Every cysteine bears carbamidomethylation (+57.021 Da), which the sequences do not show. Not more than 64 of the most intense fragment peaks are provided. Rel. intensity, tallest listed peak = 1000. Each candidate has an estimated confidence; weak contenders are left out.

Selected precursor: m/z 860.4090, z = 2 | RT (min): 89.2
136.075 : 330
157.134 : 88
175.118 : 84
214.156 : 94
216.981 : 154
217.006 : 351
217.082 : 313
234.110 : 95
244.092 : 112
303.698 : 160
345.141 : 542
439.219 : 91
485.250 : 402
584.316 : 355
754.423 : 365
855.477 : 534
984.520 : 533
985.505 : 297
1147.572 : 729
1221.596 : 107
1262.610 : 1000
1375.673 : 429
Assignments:
136.075: immonium Y
175.118: y1+
217.082: b2+
244.092: int. DQ
345.141: b3+
485.250: y3+
584.316: y4+
754.423: y6+
855.477: y7+
984.520: y8+
1147.572: y9+
1262.610: y10+
1375.673: y11+
Proposed peptide: TDQLDYETGIVFYR
Certainty: probable
Chemical formula: C78H114N18O26 | Theoretical neutral mass: 1718.8152 Da | Precursor mass error: -6.8 ppm | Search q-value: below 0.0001 | Protein's organism: Streptococcus mutans | Observed mass: 1718.803 Da

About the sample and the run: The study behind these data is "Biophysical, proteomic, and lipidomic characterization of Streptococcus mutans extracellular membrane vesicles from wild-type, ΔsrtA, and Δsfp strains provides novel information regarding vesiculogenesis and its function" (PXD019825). The origin of the sample is Streptococcus mutans serotype C. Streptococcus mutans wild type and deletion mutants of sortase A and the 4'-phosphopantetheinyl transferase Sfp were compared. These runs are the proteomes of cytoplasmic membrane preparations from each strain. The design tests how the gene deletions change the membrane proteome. Protease for the digest: trypsin. Acquired on Q Exactive HF.